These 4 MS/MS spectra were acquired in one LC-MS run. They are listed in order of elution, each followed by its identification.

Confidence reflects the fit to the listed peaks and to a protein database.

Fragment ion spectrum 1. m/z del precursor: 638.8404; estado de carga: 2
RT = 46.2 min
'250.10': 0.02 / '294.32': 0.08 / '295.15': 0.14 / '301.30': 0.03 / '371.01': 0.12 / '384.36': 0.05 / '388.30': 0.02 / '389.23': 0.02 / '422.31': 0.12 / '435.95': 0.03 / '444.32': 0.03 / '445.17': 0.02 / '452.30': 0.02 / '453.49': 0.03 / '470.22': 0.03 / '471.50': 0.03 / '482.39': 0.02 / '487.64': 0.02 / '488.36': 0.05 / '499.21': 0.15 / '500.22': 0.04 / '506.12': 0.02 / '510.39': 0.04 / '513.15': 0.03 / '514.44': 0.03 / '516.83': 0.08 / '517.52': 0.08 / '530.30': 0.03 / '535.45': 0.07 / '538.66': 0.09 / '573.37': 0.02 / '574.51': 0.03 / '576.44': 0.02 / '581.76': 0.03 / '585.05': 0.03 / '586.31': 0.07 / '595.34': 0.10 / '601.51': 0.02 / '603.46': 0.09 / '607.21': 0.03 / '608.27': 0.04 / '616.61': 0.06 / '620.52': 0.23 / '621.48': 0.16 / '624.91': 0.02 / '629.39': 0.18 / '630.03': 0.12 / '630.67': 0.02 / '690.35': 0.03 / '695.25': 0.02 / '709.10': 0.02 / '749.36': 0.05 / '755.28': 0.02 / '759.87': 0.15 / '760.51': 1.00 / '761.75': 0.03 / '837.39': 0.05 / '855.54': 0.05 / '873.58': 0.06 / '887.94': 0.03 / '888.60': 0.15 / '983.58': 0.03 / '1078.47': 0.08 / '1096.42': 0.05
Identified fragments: 760.51 [y(6)] | 499.21 [b(5)-H2O] | 888.60 [y(7)] | 630.03 [prec-H2O^2] | 422.31 [y(3)] | 517.52 [y(4)-H2O] | 294.32 [y(2)] | 586.31 [a(6)] | 535.45 [y(4)] | 855.54 [b(8)] | 837.39 [b(8)-H2O] | 510.39 [y(8)^2] | 983.58 [b(9)] | 389.23 [b(4)]
Top candidate: EAGMQPQLQIR[+6.0201] - 99%
Order taken from the database: E1-G3, P6-Q7, I10-R11

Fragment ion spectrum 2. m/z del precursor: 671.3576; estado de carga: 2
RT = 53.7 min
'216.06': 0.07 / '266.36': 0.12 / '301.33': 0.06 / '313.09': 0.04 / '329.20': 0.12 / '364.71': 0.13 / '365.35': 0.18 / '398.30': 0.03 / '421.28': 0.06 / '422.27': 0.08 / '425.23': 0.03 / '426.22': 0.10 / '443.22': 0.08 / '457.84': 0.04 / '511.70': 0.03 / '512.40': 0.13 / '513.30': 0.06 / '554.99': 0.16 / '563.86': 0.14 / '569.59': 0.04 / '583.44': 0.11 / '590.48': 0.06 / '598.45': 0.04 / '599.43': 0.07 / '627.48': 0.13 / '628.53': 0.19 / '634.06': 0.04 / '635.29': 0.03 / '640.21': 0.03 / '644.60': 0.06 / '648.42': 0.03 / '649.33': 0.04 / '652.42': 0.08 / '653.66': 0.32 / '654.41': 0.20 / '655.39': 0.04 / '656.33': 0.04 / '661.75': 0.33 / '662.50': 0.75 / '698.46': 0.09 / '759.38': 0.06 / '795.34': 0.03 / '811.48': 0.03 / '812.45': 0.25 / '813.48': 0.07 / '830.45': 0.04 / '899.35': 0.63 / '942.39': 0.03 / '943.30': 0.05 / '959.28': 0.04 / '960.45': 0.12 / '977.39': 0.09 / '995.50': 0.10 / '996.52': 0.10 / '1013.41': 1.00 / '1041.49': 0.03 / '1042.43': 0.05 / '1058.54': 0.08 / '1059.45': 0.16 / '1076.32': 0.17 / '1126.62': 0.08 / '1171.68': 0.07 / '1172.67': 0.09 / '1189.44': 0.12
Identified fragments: 1013.41 [y(9)] | 662.50 [prec-H2O^2] | 899.35 [y(8)] | 812.45 [y(7)] | 365.35 [y(3)] | 1076.32 [b(11)] | 1059.45 [b(11)-NH3] | 554.99 [y(10)-H2O^2] | 563.86 [y(10)^2] | 512.40 [y(4)] | 266.36 [y(2)] | 1189.44 [b(12)] | 329.20 [b(4)] | 960.45 [b(10)-NH3] | 583.44 [y(5)] | 426.22 [b(5)-NH3] | 995.50 [y(9)-H2O] | 977.39 [b(10)] | 1172.67 [b(12)-NH3] | 698.46 [y(6)] | 1126.62 [y(10)] | 443.22 [b(5)] | 1058.54 [b(11)-H2O] | 599.43 [y(11)^2] | 813.48 [y(7) isotope] | 1171.68 [b(12)-H2O] | 216.06 [b(3)] | 759.38 [b(8)] | 830.45 [b(9)] | 959.28 [b(10)-H2O] | 795.34 [y(7)-NH3] | 425.23 [b(5)-H2O]
Top candidate: SGALNSNDAFVLK[+6.0201] - 99%
Order taken from the database: S1-G2

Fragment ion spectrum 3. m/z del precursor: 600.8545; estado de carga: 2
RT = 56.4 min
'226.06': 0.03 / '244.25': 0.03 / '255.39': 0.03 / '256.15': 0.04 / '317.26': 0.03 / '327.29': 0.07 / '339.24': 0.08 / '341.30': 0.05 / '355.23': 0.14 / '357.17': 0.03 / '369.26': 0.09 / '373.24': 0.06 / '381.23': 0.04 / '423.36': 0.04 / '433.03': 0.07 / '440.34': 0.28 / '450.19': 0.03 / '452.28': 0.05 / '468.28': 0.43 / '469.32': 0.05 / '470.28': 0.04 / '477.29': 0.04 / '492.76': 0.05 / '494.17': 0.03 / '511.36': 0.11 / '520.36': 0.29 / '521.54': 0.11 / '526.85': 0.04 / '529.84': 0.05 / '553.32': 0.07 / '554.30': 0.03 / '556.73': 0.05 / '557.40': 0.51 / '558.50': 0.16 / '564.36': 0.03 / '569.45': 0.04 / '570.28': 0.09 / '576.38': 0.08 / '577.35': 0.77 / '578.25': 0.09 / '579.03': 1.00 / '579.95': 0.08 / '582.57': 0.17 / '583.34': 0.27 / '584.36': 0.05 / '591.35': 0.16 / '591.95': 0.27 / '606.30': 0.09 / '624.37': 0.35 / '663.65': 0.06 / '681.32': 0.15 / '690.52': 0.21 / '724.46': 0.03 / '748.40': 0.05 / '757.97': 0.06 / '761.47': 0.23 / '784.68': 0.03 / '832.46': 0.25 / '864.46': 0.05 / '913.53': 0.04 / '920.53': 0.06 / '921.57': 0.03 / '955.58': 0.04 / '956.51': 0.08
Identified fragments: 577.35 [y(5)] | 557.40 [y(11)^2] | 624.37 [b(7)] | 520.36 [y(4)] | 440.34 [b(5)] | 591.95 [prec-H2O^2] | 832.46 [y(8)] | 761.47 [y(7)] | 690.52 [y(6)] | 681.32 [b(8)] | 521.54 [y(4) isotope] | 511.36 [b(6)] | 606.30 [b(7)-H2O] | 369.26 [b(4)] | 578.25 [y(5) isotope] | 341.30 [a(4)] | 423.36 [y(3)] | 381.23 [y(7)^2] | 256.15 [b(3)]
Top candidate: SPAIAALGPIER[+6.0201] - 99%
Order taken from the database: P2-A3, I10-R12

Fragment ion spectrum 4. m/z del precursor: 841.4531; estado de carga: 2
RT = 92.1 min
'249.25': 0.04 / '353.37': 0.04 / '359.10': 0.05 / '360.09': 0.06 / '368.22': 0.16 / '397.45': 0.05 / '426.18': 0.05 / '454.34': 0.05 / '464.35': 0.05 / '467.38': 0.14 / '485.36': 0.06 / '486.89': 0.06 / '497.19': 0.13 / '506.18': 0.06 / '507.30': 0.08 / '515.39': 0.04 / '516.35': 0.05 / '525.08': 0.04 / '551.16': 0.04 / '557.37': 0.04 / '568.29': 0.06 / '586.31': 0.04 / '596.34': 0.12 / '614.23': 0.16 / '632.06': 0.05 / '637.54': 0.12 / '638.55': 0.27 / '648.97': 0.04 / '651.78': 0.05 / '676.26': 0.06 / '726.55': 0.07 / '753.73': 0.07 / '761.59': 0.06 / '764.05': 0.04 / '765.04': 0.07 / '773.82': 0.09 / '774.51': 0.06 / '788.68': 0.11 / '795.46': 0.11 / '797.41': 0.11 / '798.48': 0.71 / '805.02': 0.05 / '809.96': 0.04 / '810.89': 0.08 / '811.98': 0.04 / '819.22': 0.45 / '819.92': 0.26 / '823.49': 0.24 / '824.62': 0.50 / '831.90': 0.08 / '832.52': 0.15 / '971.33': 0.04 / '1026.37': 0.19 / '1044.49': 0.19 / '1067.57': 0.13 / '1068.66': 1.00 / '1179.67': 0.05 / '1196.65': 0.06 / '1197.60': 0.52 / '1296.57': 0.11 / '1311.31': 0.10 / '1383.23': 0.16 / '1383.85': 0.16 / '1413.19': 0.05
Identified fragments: 1068.66 [y(9)] | 1197.60 [y(10)] | 824.62 [y(7)] | 638.55 [y(6)] | 1044.49 [b(10)] | 1026.37 [b(10)-H2O] | 614.23 [b(7)] | 368.22 [b(5)-H2O] | 1383.85 [y(12)] | 832.52 [prec-H2O^2] | 467.38 [b(6)-H2O or y(4)-NH3] | 596.34 [b(7)-H2O] | 1296.57 [y(11)] | 485.36 [b(6)] | 1179.67 [y(10)-H2O] | 648.97 [y(11)^2] | 586.31 [a(7)]
Top candidate: AAGVSVEPFWPGLFAK[+6.0201] - 99%
Order taken from the database: A1-V4, P8-F9, P11-K16

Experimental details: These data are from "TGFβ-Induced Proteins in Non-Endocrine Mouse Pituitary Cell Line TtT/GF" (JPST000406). Species sampled: Mus musculus. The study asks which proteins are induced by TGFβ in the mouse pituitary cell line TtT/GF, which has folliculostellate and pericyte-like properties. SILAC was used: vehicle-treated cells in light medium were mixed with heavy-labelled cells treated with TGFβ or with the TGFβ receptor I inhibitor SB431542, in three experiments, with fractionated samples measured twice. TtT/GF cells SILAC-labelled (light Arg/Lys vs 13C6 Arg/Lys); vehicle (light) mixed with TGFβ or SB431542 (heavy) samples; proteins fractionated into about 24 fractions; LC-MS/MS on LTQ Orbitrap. Recorded for this sample: strain: TtT/GF; material: cultured cells; silac mix: vehicle (light) and TGFβ (heavy); fraction: fraction 11. Proteolysis: trypsin. Note that the instrument was LTQ Orbitrap. The fragment scans are low resolution (about ±0.5 m/z).